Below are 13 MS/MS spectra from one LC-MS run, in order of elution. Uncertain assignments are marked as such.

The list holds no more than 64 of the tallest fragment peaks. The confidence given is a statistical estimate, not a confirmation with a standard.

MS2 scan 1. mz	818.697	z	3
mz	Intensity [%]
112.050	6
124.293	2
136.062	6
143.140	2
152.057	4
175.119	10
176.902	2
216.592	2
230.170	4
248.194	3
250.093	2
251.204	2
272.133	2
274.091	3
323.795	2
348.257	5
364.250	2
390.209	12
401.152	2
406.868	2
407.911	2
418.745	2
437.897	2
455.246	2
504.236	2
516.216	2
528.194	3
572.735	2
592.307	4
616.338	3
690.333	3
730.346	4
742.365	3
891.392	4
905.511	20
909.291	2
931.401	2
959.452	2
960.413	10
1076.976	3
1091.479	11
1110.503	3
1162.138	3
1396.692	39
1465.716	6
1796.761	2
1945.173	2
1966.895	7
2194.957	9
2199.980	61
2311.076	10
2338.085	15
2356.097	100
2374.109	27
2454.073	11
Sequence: [TMTpro]-SSHC[Carbamidomethyl]DS[Phospho]PPRSQTPQDTNR (prob. 0.85)
PTMs: a TMTpro tag on the N-terminus, carbamidomethylation on C4 and phosphorylation on S6; Elemental formula: C88[13C]7H154N31[15N]2O39PS; Theoretical neutral mass: 2453.0716 Da; Share of listed intensity explained: 25%; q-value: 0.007
Assigned peaks: y1 175.12, y2-17 272.13, a1 364.25, y3 390.21, b3 616.34, y12-17^2 690.33, y6 730.35, b5 891.39, y8 959.45, b6-98 960.41, y12 1396.69, y13-98 1465.72, b15-98 1966.90, parent 2454.07

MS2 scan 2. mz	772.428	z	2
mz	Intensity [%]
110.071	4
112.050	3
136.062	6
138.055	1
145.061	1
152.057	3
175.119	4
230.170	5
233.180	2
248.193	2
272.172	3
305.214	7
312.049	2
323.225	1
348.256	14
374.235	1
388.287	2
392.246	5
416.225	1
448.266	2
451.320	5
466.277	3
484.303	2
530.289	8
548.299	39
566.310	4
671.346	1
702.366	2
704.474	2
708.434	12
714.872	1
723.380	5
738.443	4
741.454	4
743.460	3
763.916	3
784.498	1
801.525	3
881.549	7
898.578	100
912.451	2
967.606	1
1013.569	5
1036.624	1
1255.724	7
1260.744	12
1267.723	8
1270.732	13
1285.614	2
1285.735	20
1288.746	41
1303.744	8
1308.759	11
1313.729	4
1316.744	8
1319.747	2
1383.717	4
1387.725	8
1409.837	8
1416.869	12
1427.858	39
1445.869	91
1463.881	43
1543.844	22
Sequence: [TMTpro]-SSS[Phospho]PPPRK[TMTpro] (prob. 0.98)
PTMs: a TMTpro tag on the N-terminus, phosphorylation on S3 and a TMTpro tag on K8; Elemental formula: C52[13C]14H113N14[15N]4O21P; Theoretical neutral mass: 1542.8416 Da; Share of listed intensity explained: 30%
Assigned peaks: intact tag 305.21, b1 392.25, int. PPPR 448.27, y1 451.32, y6-98^2 484.30, b3-98 548.30, y3 704.47, parent-17^2 763.92, y4-17 784.50, y4 801.53, y5-17 881.55, y5 898.58, y6-98 967.61, parent 1543.84

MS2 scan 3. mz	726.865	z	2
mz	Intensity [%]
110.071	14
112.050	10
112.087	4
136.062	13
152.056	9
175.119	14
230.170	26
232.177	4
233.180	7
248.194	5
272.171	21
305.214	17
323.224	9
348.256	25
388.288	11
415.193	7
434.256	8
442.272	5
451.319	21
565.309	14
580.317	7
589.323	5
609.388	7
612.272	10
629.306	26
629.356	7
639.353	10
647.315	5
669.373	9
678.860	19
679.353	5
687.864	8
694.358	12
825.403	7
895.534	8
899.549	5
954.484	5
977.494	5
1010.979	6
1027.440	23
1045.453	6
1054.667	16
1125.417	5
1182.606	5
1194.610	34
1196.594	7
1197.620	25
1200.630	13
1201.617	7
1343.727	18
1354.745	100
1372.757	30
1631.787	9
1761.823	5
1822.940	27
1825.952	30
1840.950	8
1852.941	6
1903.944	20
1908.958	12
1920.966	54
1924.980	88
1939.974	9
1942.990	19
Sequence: [TMTpro]-ENES[Phospho]SAK[TMTpro] (prob. 0.85)
PTMs: a TMTpro tag on the N-terminus, phosphorylation on S4 and a TMTpro tag on K7; Elemental formula: C45[13C]14H100N11[15N]4O24P; Theoretical neutral mass: 1451.7154 Da; Share of listed intensity explained: 5%; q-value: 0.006
Assigned peaks: intact tag 305.21, b1 434.26, y1 451.32, y3 609.39

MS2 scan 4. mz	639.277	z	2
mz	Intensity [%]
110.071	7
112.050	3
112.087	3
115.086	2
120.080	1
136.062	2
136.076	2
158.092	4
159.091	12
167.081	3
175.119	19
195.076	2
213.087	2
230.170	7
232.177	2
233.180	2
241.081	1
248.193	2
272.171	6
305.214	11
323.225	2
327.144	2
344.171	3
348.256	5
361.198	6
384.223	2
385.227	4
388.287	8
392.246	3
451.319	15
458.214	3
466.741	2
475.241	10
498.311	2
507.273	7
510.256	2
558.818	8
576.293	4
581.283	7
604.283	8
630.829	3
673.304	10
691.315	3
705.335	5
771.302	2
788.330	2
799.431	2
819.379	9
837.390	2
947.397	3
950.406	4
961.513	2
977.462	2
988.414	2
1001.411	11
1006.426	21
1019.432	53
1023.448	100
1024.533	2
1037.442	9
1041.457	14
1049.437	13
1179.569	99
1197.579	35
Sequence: [TMTpro]-SDS[Phospho]ENWR (prob. 0.99)
PTMs: a TMTpro tag on the N-terminus and phosphorylation on S3; Elemental formula: C44[13C]7H78N13[15N]2O21P; Theoretical neutral mass: 1276.5410 Da; Share of listed intensity explained: 20%; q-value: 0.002
Assigned peaks: R-17 immonium 112.09, y1-17 158.09, W immonium 159.09, y1 175.12, intact tag 305.21, y2-17 344.17, y2 361.20, b1 392.25, y3-17 458.21, y3 475.24, b2 507.27, b3-98 576.29, y4 604.28, y5-98 673.30, b4-98 705.34, y6-98 788.33, b5-98 819.38

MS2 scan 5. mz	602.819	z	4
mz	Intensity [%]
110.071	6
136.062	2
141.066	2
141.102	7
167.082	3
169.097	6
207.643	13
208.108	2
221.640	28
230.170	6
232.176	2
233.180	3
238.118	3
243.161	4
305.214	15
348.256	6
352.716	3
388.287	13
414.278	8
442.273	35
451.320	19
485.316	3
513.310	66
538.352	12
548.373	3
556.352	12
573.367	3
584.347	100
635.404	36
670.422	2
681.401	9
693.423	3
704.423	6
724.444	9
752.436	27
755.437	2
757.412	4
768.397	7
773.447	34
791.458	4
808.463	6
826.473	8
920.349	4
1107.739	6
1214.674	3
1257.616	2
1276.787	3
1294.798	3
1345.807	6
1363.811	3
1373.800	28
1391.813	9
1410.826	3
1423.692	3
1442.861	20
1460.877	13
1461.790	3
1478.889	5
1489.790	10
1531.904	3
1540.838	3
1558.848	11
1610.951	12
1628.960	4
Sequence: [TMTpro]-HAAPAPS[Phospho]AK[TMTpro]SS[Phospho]PSK[TMTpro] (prob. 0.95)
PTMs: a TMTpro tag on the N-terminus, phosphorylation on S7, a TMTpro tag on K9, phosphorylation on S11 and a TMTpro tag on K14; Elemental formula: C81[13C]21H171N21[15N]6O34P2; Theoretical neutral mass: 2407.2484 Da; Share of listed intensity explained: 62%
Assigned peaks: H immonium 110.07, int. AP-28 141.10, int. AP 169.10, b1^2 221.64, intact tag 305.21, y4-98^2 352.72, a1 414.28, b1 442.27, y1 451.32, a2 485.32, b2 513.31, y2 538.35, a3 556.35, b3 584.35, y3 635.40, b4 681.40, y4-98 704.42, a5 724.44, b5 752.44, int. PS[Phospho]AK[TMTpro] 768.40, y5-98 791.46, y7-98 1294.80, y8-98 1461.79, y9-98 1558.85

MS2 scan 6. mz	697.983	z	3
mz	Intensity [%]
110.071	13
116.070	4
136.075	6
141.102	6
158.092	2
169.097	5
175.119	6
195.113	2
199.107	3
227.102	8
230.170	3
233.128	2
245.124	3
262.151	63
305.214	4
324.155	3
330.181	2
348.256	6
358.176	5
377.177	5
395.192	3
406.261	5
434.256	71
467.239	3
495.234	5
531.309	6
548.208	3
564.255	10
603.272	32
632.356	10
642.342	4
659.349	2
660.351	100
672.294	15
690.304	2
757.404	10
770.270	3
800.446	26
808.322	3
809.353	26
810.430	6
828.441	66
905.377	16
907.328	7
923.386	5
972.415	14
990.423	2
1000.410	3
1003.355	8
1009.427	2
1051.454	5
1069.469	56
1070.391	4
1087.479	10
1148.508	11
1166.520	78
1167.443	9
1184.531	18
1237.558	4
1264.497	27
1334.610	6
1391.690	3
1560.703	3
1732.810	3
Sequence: [TMTpro]-EPEPAPPYHS[Phospho]PEDSR (prob. 0.99)
PTMs: a TMTpro tag on the N-terminus and phosphorylation on S10; Elemental formula: C82[13C]7H132N21[15N]2O33P; Theoretical neutral mass: 2090.9271 Da; Share of listed intensity explained: 86%
Assigned peaks: H immonium 110.07, Y immonium 136.08, int. PA-28 141.10, y1-17 158.09, int. PA 169.10, y1 175.12, int. PP 195.11, int. PE-28 199.11, int. PE 227.10, y2-17 245.12, y2 262.15, intact tag 305.21, int. PEP 324.16, int. PPY 358.18, y3 377.18, int. PEPA 395.19, a1 406.26, b1 434.26, int. PPYH 495.23, b2 531.31, y5 603.27, a3 632.36, b3-18 642.34, b3 660.35, y6-98 672.29, b4 757.40, y6 770.27, a5 800.45, y7-98 809.35, b5-18 810.43, b5 828.44, y7 907.33, y8-98 972.42, y9-98 1069.47, y8 1070.39, y10-98 1166.52, y9 1167.44, y11-98 1237.56, y10 1264.50, y12-98 1334.61, b10-98 1391.69, y14-98 1560.70, b13-98 1732.81

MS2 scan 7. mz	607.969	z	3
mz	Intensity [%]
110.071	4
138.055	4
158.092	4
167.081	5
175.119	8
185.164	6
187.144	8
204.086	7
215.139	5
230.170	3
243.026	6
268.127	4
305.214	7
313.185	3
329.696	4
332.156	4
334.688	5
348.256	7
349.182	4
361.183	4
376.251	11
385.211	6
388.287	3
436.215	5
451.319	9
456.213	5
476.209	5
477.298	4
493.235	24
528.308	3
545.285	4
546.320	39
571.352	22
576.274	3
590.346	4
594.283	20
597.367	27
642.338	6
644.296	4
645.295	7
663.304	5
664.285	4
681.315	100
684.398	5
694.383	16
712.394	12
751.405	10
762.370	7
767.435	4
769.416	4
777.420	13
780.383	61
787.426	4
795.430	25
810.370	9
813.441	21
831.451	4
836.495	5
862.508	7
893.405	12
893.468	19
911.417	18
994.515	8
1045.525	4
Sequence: [TMTpro]-ATS[Phospho]PSTLVSTGSSSR (prob. 0.98)
PTMs: a TMTpro tag on the N-terminus and phosphorylation on S3; Elemental formula: C65[13C]7H126N19[15N]2O31P; Theoretical neutral mass: 1820.8842 Da; Share of listed intensity explained: 57%; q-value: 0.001
Assigned peaks: y1-17 158.09, y1 175.12, int. TL-28 187.14, int. TL 215.14, intact tag 305.21, y3-17 332.16, a1 348.26, y3 349.18, b1 376.25, y4 436.22, y5-17 476.21, b2 477.30, y5 493.24, b3-98 546.32, y6-18 576.27, y6 594.28, b3 644.30, y7-18 663.30, y7-17 664.29, y7 681.32, y8-18 762.37, y8 780.38, b5-18 810.37, b6-98 831.45, y9 893.47, b6-18 911.42, y10 994.52

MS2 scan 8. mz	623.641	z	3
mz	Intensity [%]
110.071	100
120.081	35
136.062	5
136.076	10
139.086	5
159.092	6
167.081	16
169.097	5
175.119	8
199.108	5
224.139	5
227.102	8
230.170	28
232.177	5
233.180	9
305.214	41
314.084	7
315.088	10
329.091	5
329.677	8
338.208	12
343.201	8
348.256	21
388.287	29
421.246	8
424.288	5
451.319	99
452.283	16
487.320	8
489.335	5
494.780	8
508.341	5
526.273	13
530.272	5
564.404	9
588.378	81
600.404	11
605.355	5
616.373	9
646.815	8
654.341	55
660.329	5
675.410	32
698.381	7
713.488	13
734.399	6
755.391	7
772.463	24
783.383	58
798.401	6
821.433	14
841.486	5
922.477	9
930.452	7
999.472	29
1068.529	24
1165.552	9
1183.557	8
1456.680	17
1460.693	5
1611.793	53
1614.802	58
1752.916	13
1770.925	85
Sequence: [TMTpro]-FSDEFS[Phospho]PSHK[TMTpro] (prob. 0.99)
PTMs: a TMTpro tag on the N-terminus, phosphorylation on S6 and a TMTpro tag on K10; Elemental formula: C69[13C]14H124N15[15N]4O27P; Theoretical neutral mass: 1867.9003 Da; Share of listed intensity explained: 52%
Assigned peaks: H immonium 110.07, F immonium 120.08, intact tag 305.21, y3^2 338.21, y5-98^2 421.25, a1 424.29, y1 451.32, b1 452.28, y6-98^2 494.78, y2 588.38, b3 654.34, y9-98^2 660.33, y3 675.41, a4 755.39, y4 772.46, b4 783.38, y5-98 841.49, b5 930.45, b6-98 999.47, b8-98 1183.56

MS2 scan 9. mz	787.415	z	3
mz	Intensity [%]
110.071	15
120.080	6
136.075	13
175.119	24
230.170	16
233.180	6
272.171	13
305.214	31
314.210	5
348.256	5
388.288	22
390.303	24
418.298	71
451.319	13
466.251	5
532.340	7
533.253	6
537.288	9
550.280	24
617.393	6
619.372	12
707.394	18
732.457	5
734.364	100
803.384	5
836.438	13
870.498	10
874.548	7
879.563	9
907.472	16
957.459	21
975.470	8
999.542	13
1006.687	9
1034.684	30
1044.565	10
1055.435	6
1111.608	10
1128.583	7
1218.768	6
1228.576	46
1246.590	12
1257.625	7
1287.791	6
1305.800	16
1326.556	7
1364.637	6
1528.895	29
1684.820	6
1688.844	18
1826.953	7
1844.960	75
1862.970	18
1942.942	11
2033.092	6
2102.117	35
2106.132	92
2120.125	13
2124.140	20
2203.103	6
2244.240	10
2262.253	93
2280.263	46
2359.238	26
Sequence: [TMTpro]-LPSK[TMTpro]PSSPGS[Phospho]PSPMFR (prob. 0.99)
PTMs: a TMTpro tag on the N-terminus, a TMTpro tag on K4 and phosphorylation on S10; Elemental formula: C90[13C]14H169N22[15N]4O31PS; Theoretical neutral mass: 2359.2256 Da; Share of listed intensity explained: 46%; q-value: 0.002
Assigned peaks: F immonium 120.08, y1 175.12, intact tag 305.21, a1 390.30, b1 418.30, y4-17 533.25, y4 550.28, int. PSK[TMTpro] 617.39, y6 734.36, y7-98 803.38, y9-98 957.46, a4 1006.69, b4 1034.68, b15-98^2 1044.57, y9 1055.44, b6 1218.77, y12-98 1228.58, b7-18 1287.79, b7 1305.80, y12 1326.56, b10-98 1528.90, y15-98 1844.96, y15 1942.94

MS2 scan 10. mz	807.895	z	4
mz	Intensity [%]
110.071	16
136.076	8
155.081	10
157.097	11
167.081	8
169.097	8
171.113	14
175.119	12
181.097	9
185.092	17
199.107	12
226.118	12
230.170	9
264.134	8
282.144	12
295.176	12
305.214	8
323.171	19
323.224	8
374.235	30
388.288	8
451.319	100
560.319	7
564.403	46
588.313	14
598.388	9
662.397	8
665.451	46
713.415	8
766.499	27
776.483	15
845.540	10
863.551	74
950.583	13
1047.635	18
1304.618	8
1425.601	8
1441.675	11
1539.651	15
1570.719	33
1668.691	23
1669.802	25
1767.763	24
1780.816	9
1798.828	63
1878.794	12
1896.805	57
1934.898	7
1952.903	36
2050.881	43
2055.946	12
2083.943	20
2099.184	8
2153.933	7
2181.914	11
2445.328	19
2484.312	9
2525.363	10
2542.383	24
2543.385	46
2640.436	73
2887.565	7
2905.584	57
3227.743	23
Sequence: [TMTpro]-S[Phospho]PGSGSQSSGWHEVEPGMPSPTTLK[TMTpro] (prob. 0.90); or [TMTpro]-SPGS[Phospho]GSQSSGWHEVEPGMPSPTTLK[TMTpro] (prob. 0.05)
PTMs: a TMTpro tag on the N-terminus, phosphorylation on S1 and a TMTpro tag on K25; Elemental formula: C124[13C]14H217N32[15N]4O48PS; Theoretical neutral mass: 3227.5455 Da; Share of listed intensity explained: 61%; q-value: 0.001
Assigned peaks, taking the likeliest candidate: H immonium 110.07, int. PG 155.08, int. PS-28 157.10, int. PS-18 167.08, int. PT-28 171.11, int. PT-18 181.10, int. PS 185.09, int. PT 199.11, int. PSP-18 264.13, int. PSP 282.14, intact tag 305.21, y1 451.32, y2 564.40, y3 665.45, y4 766.50, y5-18 845.54, y5 863.55, y6 950.58, y7 1047.64, b11-98 1304.62, b12-98 1441.68, b12 1539.65, b13-98 1570.72, b13 1668.69, b14 1767.76, b15-98 1798.83, b15-18 1878.79, b15 1896.81, b17-98 1952.90, b17 2050.88, b18-98 2083.94, a18 2153.93, b18 2181.91

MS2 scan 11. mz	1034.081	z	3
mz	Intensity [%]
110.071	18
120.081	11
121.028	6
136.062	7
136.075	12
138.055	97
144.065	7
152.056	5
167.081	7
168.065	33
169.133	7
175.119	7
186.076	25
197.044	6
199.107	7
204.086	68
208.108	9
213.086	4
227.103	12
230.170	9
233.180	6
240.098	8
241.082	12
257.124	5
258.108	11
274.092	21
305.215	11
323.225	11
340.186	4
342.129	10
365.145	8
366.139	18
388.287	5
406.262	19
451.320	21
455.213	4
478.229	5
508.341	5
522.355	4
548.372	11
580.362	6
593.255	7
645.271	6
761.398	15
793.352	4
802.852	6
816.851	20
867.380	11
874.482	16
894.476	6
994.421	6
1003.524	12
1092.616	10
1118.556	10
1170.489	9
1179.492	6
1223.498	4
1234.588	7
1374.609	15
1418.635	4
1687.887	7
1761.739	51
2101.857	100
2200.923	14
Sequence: [TMTpro]-DEEDRYFDEEEPEDVSS[Phospho]PELDGD (prob. 0.70); or [TMTpro]-DEEDRYFDEEEPEDVS[Phospho]SPELDGD (prob. 0.20)
Assigned peaks, taking the likeliest candidate: F immonium 120.08, Y immonium 136.08, intact tag 305.22, y6 645.27, b4 793.35, b10^2 816.85, b13^2 994.42, b17-98^2 1179.49, b8 1374.61, b11 1761.74

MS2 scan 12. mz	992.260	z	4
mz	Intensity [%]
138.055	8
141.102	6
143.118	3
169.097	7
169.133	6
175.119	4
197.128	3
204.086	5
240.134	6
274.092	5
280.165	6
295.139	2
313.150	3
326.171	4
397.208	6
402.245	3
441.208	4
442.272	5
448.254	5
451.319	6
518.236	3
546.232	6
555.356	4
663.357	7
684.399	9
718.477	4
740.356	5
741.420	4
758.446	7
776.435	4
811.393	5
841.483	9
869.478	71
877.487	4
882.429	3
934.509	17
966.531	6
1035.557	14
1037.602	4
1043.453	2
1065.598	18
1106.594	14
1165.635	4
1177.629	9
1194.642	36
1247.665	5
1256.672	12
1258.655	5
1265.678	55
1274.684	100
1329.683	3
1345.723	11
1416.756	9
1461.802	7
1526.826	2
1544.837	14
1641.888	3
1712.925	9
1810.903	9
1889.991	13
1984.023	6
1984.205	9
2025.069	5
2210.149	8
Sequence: [TMTpro]-HLEGQPVEAPVT[Phospho]PAPSQQGLEAAPAATGTLNFGGIR (prob. 0.95)
PTMs: a TMTpro tag on the N-terminus and phosphorylation on T12; Elemental formula: C165[13C]7H275N46[15N]2O57P; Theoretical neutral mass: 3965.0009 Da; Share of listed intensity explained: 83%; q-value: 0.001
Assigned peaks: int. AP-28 141.10, int. AP 169.10, int. PV-28 169.13, y1 175.12, int. PV 197.13, int. AAP 240.13, int. PSQ-18 295.14, int. PSQ 313.15, int. PVE 326.17, int. PVEA 397.21, y4 402.25, int. PSQQ 441.21, b1 442.27, int. PVT[Phospho]PA 546.23, b2 555.36, y6 663.36, b3 684.40, b4 741.42, y7 776.44, a5 841.48, b5 869.48, y8 877.49, y9 934.51, b6 966.53, y10 1035.56, a7 1037.60, b7 1065.60, y11 1106.59, y12 1177.63, b8 1194.64, b9-18 1247.67, y13-18 1256.67, b9 1265.68, y13 1274.68, y14 1345.72, y15 1416.76, b11 1461.80, b12-98 1544.84, b13-98 1641.89, b14-98 1712.93, b14 1810.90, b17-98 2025.07, b19-98 2210.15

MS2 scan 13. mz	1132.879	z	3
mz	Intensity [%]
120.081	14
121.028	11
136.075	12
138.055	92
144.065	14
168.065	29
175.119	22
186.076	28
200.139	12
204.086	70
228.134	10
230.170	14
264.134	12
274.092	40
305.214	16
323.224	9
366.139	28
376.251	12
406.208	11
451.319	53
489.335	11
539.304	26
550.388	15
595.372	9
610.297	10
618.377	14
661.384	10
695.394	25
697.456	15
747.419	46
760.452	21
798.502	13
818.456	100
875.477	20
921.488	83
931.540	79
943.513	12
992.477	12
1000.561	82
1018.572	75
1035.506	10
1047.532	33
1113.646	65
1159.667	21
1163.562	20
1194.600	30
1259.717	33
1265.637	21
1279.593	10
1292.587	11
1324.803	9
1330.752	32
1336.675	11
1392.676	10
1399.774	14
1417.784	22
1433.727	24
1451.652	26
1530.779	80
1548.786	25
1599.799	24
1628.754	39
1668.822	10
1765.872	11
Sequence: [TMTpro]-ALEEALSIQASPSS[Phospho]PPAAFGS[Phospho]PEGVGGHLR (prob. 0.90); or [TMTpro]-ALEEALSIQASPS[Phospho]SPPAAFGS[Phospho]PEGVGGHLR (prob. 0.05)
PTMs: a TMTpro tag on the N-terminus, phosphorylation on S14 and phosphorylation on S21; Elemental formula: C136[13C]7H229N37[15N]2O52P2; Theoretical neutral mass: 3395.6125 Da; Share of listed intensity explained: 57%
Assigned peaks, taking the likeliest candidate: F immonium 120.08, y1 175.12, intact tag 305.21, b1 376.25, b2 489.34, y5 539.30, b3 618.38, y7 695.39, b4 747.42, b5 818.46, y9 921.49, b6 931.54, b7-18 1000.56, b7 1018.57, y11-98 1047.53, b8-18 1113.65, y12-98 1194.60, b9 1259.72, y13-98 1265.64, y12 1292.59, b10 1330.75, y14-98 1336.68, b11-18 1399.77, b11 1417.78, y15-98 1433.73, y16-98 1530.78, y16 1628.75

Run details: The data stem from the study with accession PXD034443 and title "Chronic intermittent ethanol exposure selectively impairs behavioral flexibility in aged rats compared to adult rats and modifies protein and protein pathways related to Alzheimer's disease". The sample was sourced from Rattus norvegicus. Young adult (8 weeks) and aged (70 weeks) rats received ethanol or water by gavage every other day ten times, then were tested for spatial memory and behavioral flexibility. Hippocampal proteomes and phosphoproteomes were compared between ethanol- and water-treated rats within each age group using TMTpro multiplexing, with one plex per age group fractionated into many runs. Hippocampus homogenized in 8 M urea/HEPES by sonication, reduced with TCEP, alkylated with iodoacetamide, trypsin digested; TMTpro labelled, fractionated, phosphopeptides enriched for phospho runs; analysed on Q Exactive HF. Sample details: material: hippocampus; time: aged (70 weeks old at start); extract: phosphopeptide enrichment; tmt mix: ethanol gavage and water gavage rats; fraction: 11. Protease: trypsin. For these measurements the instrument was Q Exactive HF.